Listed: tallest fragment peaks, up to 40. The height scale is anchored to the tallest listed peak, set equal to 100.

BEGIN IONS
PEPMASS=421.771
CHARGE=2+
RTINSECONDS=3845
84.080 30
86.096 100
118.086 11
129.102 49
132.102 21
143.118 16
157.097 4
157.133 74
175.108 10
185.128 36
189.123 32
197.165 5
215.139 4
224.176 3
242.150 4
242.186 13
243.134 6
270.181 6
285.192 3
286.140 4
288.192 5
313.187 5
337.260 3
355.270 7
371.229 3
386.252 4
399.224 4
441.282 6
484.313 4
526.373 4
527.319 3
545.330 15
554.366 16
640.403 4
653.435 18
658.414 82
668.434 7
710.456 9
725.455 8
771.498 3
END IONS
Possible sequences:
#1 ALLKIEGV (prob. 99%)
Modifications: none | Theoretical neutral mass: 841.5273 Da | Share of listed intensity explained: 68% | Bonds covered: 5 of 7 | Source protein: Large ribosomal subunit protein eL33 (RPL35A, P18077) | Residues: 26-33 | Measured neutral mass: 841.527 Da | Order taken from the database: K4-E6
Identified fragments:
86.096: imm. L/I
658.414: y6+
157.133: a2+
185.128: b2+
84.080: imm. K-NH3
545.330: y5+
242.186: internal LK
118.086: y1+
175.108: y2+
725.455: b7+
668.434: b6+
355.270: internal LLK
243.134: internal IE
640.403: y6-H2O+
386.252: y7++
215.139: internal IE-CO
399.224: y4-H2O+
484.313: internal LKIE
157.097: y2-H2O+
286.140: y3-H2O+
771.498: y7+
371.229: internal KIE
527.319: y5-H2O+

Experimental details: The analysed material came from Homo sapiens. The sample: run type: fraction series; strain: SK-N-MC expressing HLA-A*02:01; material: cells; health: Ewing sarcoma; treatment: interferon gamma; dose: 100 IU/mL; time: 24 h; extract: HLA class I peptides (bb7.2 immunoprecipitation); fraction: 2. These are peptides measured without any protease digest. Mass spectrometer: Orbitrap Fusion. Fragmentation method: HCD.